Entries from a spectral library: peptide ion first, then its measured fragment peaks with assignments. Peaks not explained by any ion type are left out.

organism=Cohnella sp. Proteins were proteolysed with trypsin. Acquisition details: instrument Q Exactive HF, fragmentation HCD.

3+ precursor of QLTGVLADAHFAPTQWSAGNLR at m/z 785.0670
101.0714 (rel. int. 2331) a1
110.0717 (rel. int. 4746) imm H
120.0813 (rel. int. 4656) imm F
159.0924 (rel. int. 2462) imm W
175.1198 (rel. int. 4984) y1
214.1555 (rel. int. 7662) a2
225.1242 (rel. int. 2050) b2-NH3
242.1502 (rel. int. 5646) b2
284.1987 (rel. int. 1923) internal VLA
285.1570 (rel. int. 6581) internal GNL
383.1934 (rel. int. 3606) b4-NH3
482.2632 (rel. int. 1992) b5-NH3
494.7657 (rel. int. 3192) b10-H2O 2+
568.3005 (rel. int. 2458) b11-H2O 2+
603.8176 (rel. int. 2792) b12-H2O 2+
617.3319 (rel. int. 4456) y6
742.8724 (rel. int. 1951) y13 2+
767.3923 (rel. int. 3272) b15-NH3 2+
775.8965 (rel. int. 2739) b15 2+
778.3951 (rel. int. 2254) y14 2+
779.0704 (rel. int. 4496) precursor-H2O 3+
803.4155 (rel. int. 3468) y7
871.4304 (rel. int. 2803) y16 2+
927.9659 (rel. int. 6668) y17 2+
931.4667 (rel. int. 1948) y8
977.4968 (rel. int. 2037) y18 2+
1006.0022 (rel. int. 3365) y19 2+
1056.5332 (rel. int. 8424) y20 2+
1129.5787 (rel. int. 9999) y10
1200.6067 (rel. int. 5709) y11
1347.7017 (rel. int. 3353) y12
Certainty: highly likely

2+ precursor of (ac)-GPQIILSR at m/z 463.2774
101.0717 (rel. int. 3577) imm Q
112.0875 (rel. int. 1360) imm R-NH3
129.1126 (rel. int. 1435) imm R
158.0932 (rel. int. 1349) y1-NH3
169.0972 (rel. int. 5925) a2
175.1198 (rel. int. 9999) y1
197.0929 (rel. int. 3530) b2
245.1252 (rel. int. 1049) y2-NH3
262.1498 (rel. int. 1503) y2
297.1577 (rel. int. 981) a3
325.1524 (rel. int. 6398) b3
339.2052 (rel. int. 1082) internal PQI
375.2358 (rel. int. 2846) y3
405.2521 (rel. int. 1232) y7-NH3 2+
413.7601 (rel. int. 1761) y7 2+
438.2332 (rel. int. 2256) b4
454.7589 (rel. int. 1825) precursor-NH3 2+
488.3217 (rel. int. 7623) y4
601.4045 (rel. int. 7475) y5
712.4363 (rel. int. 2866) y6-NH3
729.4670 (rel. int. 2927) y6
Certainty: highly likely